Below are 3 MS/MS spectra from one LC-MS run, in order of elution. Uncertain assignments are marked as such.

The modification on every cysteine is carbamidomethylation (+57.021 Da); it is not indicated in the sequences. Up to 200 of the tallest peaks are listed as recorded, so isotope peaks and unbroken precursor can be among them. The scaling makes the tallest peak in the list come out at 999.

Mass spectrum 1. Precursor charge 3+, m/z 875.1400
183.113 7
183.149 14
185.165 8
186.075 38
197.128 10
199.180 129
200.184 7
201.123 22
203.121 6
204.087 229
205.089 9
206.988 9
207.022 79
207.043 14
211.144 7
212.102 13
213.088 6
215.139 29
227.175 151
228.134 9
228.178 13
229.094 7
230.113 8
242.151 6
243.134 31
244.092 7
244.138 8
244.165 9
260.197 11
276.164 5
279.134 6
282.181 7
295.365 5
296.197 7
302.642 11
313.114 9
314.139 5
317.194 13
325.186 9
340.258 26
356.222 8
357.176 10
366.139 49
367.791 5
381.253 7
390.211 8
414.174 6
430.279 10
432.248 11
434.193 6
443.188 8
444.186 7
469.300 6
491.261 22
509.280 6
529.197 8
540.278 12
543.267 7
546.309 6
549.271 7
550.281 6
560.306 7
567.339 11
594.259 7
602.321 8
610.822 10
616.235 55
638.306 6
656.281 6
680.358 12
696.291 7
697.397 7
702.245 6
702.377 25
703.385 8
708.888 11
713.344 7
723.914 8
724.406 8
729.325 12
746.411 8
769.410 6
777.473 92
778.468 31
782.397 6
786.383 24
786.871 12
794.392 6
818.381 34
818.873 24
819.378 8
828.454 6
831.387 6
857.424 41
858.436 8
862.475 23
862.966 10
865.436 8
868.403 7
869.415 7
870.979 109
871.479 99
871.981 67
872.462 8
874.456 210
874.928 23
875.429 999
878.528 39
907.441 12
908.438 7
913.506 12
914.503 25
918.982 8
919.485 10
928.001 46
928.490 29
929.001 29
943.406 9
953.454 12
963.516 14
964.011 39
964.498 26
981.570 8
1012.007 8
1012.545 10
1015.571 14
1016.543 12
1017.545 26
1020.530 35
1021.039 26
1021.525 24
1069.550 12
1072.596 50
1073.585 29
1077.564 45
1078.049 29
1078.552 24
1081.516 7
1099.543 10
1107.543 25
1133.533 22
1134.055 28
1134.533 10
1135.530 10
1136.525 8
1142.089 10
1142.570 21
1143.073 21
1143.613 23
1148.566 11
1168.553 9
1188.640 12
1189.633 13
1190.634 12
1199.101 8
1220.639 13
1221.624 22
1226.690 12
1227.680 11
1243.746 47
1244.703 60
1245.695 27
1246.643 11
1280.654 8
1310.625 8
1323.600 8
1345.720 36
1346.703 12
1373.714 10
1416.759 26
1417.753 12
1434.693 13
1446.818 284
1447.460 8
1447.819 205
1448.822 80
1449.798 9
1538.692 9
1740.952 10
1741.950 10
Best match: LLLENNANPNLATTAGHTPLHIAAR with an M+1 precursor (prob. 75%); or LLLEN[+0.9840]NANPNLATTAGHTPLHIAAR (prob. 10%)
The extra dalton could be deamidation or an isotope peak.
Precursor neutral mass: 2622.398 Da (M+1 peak)
Ion assignments (first sequence): 317.194 [y3] | 430.279 [y4] | 567.339 [y5] | 777.473 [y7] | 878.528 [y8] | 1015.571 [y9] | 1072.596 [y10] | 1244.703 [y12] | 1345.720 [y13] | 1416.759 [y14] | 708.888 [y14(2+)] | 1740.952 [y17] | 870.979 [y17(2+)] | 928.001 [y18(2+)] | 963.516 [y19(2+)] | 1020.530 [y20(2+)] | 1077.564 [y21(2+)] | 1142.089 [y22(2+)] | 227.175 [b2] | 340.258 [b3] | 469.300 [b4] | 697.397 [b6] | 1226.690 [y12-H2O] | 862.475 [y17-NH3(2+)] | 918.982 [y18-H2O(2+)] | 919.485 [y18-NH3(2+)] | 1012.007 [y20-NH3(2+)] | 1246.643 [y24-NH3(2+)] | 680.358 [b6-NH3] | 865.436 [b8-NH3] | 1188.640 [b11-H2O] | 1189.633 [b11-NH3] | 199.180 [a2] | 212.102 [internal TAG-H2O] | 230.113 [internal TAG] | 325.186 [internal PNL] | 357.176 [internal LEN] | 414.174 [internal NNAN] | 200.184 [a2 13C] | 228.178 [b2 13C] | 871.479 [y17(2+) 13C] | 871.981 [y17(2+) 13C2] | 964.011 [y19(2+) 13C] | 1021.039 [y20(2+) 13C] | 1190.634 [b11-NH3 13C] | 1245.695 [y12 13C] | 1417.753 [y14 13C] | 1741.950 [y17 13C]

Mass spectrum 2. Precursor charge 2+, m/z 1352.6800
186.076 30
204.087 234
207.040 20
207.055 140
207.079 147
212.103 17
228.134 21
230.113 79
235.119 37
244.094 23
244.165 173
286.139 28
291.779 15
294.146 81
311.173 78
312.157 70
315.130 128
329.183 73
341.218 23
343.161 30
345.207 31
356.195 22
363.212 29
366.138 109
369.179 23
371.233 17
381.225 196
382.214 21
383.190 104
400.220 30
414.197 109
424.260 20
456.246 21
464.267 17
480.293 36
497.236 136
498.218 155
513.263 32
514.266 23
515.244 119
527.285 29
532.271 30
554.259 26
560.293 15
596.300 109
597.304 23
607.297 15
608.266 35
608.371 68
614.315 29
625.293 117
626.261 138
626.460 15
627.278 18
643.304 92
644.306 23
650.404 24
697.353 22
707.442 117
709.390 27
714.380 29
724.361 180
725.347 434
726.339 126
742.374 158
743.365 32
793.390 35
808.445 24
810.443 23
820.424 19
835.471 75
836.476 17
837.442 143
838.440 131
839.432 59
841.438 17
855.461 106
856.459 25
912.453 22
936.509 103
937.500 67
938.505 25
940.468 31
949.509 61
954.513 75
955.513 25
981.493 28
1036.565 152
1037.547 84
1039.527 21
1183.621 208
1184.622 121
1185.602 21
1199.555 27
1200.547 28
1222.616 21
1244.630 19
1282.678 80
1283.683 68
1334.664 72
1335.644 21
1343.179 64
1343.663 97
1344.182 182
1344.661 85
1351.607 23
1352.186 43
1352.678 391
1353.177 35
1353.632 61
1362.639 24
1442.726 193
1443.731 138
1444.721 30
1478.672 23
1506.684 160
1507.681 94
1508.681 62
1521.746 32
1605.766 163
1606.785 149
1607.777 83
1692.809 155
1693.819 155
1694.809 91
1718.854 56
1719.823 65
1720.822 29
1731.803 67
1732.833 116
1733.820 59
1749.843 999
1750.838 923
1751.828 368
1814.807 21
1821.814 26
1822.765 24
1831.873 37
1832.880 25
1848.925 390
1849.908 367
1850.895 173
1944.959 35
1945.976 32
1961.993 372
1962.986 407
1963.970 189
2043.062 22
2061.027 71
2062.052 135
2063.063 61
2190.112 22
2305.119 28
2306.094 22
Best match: QTVADQVLVGSYCVFSNQGGLVHPK with an M+1 precursor (prob. 90%)
Formula: C119H187N33O37S
Precursor neutral mass: 2703.345 Da (M+1 peak)
Ion assignments: 244.165 [y2] | 381.225 [y3] | 480.293 [y4] | 650.404 [y6] | 835.471 [y8] | 949.509 [y9] | 1036.565 [y10] | 1183.621 [y11] | 1282.678 [y12] | 1442.726 [y13] | 1605.766 [y14] | 1692.809 [y15] | 1749.843 [y16] | 1848.925 [y17] | 1961.993 [y18] | 981.493 [y18(2+)] | 2061.027 [y19] | 230.113 [b2] | 329.183 [b3] | 400.220 [b4] | 515.244 [b5] | 643.304 [b6] | 742.374 [b7] | 855.461 [b8] | 954.513 [b9] | 363.212 [y3-H2O] | 1731.803 [y16-H2O] | 1732.833 [y16-NH3] | 1831.873 [y17-NH3] | 1944.959 [y18-NH3] | 2043.062 [y19-H2O] | 212.103 [b2-H2O] | 311.173 [b3-H2O] | 312.157 [b3-NH3] | 382.214 [b4-H2O] | 383.190 [b4-NH3] | 497.236 [b5-H2O] | 498.218 [b5-NH3] | 625.293 [b6-H2O] | 724.361 [b7-H2O] | 725.347 [b7-NH3] | 837.442 [b8-H2O] | 936.509 [b9-H2O] | 937.500 [b9-NH3] | 1244.630 [b12-NH3] | 2305.119 [b22-H2O] | 2306.094 [b22-NH3] | 714.380 [a7] | 1343.179 [precursor-H2O(2+)] | 1343.663 [precursor-NH3(2+)] | 1352.186 [precursor(2+)] | 228.134 [internal QV] | 235.119 [internal HP] | 244.094 [internal DQ] | 286.139 [internal VAD] | 315.130 [internal ADQ] | 341.218 [internal QVL] | 343.161 [internal DQV] | 356.195 [internal QGGL] | 414.197 [internal VADQ] | 456.246 [internal DQVL] | 644.306 [b6 13C] | 836.476 [y8 13C] | 838.440 [b8-H2O 13C] | 856.459 [b8 13C] | 938.505 [b9-NH3 13C] | 955.513 [b9 13C] | 1184.622 [y11 13C] | 1283.683 [y12 13C] | 1352.678 [precursor(2+) 13C] | 1353.177 [precursor(2+) 13C2] | 1443.731 [y13 13C] | 1693.819 [y15 13C] | 1694.809 [y15 13C2] | 1750.838 [y16 13C] | 1751.828 [y16 13C2] | 1832.880 [y17-NH3 13C] | 1945.976 [y18-NH3 13C] | 1962.986 [y18 13C]

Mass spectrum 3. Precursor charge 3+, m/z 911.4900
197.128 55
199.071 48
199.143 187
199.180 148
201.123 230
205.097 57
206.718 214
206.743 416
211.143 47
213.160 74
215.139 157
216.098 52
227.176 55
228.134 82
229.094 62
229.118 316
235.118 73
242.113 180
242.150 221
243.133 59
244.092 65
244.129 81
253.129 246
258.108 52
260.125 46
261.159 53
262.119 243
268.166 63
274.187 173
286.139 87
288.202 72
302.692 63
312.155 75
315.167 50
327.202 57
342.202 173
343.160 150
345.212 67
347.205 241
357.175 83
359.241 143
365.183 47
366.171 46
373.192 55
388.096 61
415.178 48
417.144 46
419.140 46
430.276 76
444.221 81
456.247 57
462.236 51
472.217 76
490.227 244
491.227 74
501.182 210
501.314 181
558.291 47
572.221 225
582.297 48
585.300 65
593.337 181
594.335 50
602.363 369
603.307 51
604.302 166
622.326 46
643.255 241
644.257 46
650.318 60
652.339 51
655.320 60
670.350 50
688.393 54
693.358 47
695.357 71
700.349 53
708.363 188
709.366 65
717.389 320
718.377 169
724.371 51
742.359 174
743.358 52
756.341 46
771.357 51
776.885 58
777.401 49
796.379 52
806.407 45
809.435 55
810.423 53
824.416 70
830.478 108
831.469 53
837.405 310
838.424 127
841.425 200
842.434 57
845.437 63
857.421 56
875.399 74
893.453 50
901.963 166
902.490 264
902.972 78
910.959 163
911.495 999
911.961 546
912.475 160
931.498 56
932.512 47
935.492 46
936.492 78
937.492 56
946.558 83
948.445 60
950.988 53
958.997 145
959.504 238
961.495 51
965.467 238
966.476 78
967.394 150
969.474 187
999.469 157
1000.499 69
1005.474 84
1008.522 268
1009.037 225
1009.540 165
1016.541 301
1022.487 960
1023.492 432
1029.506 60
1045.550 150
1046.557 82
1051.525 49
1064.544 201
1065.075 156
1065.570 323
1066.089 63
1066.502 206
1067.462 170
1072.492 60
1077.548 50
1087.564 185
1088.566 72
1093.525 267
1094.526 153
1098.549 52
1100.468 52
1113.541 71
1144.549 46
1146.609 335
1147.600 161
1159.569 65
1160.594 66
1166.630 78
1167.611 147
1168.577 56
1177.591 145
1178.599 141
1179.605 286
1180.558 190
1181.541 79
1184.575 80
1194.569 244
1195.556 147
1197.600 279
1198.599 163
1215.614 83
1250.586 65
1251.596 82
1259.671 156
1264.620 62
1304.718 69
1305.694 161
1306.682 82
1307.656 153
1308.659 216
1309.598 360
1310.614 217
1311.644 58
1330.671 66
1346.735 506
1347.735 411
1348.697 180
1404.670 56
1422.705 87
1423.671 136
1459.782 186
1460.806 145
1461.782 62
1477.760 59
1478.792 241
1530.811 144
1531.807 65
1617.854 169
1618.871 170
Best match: FGGIDILVNN[+0.9840]ASAISLTNTLDTPTKR (prob. 50%); or FGGIDILVN[+0.9840]NASAISLTNTLDTPTKR (prob. 35%); or FGGIDILVNNASAISLTNTLDTPTKR with an M+1 precursor (prob. 10%)
Precursor neutral mass: 2731.448 Da
Ion assignments (first sequence): 501.314 [y4] | 602.363 [y5] | 717.389 [y6] | 830.478 [y7] | 1045.550 [y9] | 1146.609 [y10] | 1259.671 [y11] | 1346.735 [y12] | 1459.782 [y13] | 1617.854 [y15] | 809.435 [y15(2+)] | 902.490 [y17(2+)] | 959.504 [y18(2+)] | 1009.037 [y19(2+)] | 1065.570 [y20(2+)] | 205.097 [b2] | 262.119 [b3] | 490.227 [b5] | 603.307 [b6] | 700.349 [y6-NH3] | 893.453 [y17-H2O(2+)] | 950.988 [y18-NH3(2+)] | 1000.499 [y19-NH3(2+)] | 472.217 [b5-H2O] | 585.300 [b6-H2O] | 1098.549 [b11-NH3] | 1184.575 [b12-H2O] | 462.236 [a5] | 228.134 [internal GGI] | 286.139 [internal GID] | 327.202 [internal LVN] | 342.202 [internal IDI] | 343.160 [internal GGID] | 491.227 [b5 13C] | 1009.540 [y19(2+) 13C] | 1046.557 [y9 13C] | 1347.735 [y12 13C] | 1618.871 [y15 13C]

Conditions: Taxon: Homo sapiens. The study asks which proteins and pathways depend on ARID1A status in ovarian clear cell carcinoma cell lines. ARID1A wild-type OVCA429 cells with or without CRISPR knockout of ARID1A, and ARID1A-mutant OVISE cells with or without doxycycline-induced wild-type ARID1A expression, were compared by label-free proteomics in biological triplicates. Digested with trypsin. The data were collected using HCD fragmentation.